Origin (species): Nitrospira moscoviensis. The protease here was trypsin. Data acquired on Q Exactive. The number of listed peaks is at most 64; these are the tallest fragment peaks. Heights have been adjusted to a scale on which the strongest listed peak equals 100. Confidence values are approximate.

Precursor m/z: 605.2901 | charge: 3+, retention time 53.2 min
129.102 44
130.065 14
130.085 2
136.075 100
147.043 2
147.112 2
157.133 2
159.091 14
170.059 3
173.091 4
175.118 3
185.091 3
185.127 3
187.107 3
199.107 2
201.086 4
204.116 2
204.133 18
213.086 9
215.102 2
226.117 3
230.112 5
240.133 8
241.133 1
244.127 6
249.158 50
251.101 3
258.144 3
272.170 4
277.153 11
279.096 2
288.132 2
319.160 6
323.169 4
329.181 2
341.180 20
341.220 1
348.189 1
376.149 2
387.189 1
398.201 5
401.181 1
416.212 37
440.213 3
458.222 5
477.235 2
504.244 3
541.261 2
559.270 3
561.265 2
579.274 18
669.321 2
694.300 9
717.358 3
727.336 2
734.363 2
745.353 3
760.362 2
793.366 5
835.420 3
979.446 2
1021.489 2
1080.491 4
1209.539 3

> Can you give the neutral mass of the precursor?
The expression (m/z − 1.00728) × 3 evaluates to 1812.848 Da.

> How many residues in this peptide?
The peptide is 15 residues long.

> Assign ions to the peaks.
imm Y = 136.08 | LA-28 internal = 157.13 | imm W = 159.09 | AE-28 internal = 173.09 | PD-28 internal = 185.09 | LA internal = 185.13 | y2-17 = 187.11 | AE internal = 201.09 | y2 = 204.13 | PD internal = 213.09 | VD internal = 215.10 | EK-18 internal = 240.13 | DK internal = 244.13 | a2 = 249.16 | DY-28 internal = 251.10 | EK internal = 258.14 | b2 = 277.15 | DY internal = 279.10 | TW internal = 288.13 | y3 = 319.16 | AEK internal = 329.18 | PDK internal = 341.18 | b3 = 348.19 | DYP internal = 376.15 | y4-18 = 398.20 | WVD internal = 401.18 | y4 = 416.21 | AEKE internal = 458.22 | b4 = 477.24 | YPDK internal = 504.24 | y5-18 = 561.27 | y5 = 579.27 | y11^2 = 669.32 | y6 = 694.30 | b6 = 734.36 | y13-18^2 = 760.36 | y7 = 793.37 | b7 = 835.42 | y8 = 979.45 | b8 = 1021.49 | y9 = 1080.49 | y10 = 1209.54

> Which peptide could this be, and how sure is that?
YLAEKETWVDYPDKG (confident, 99%)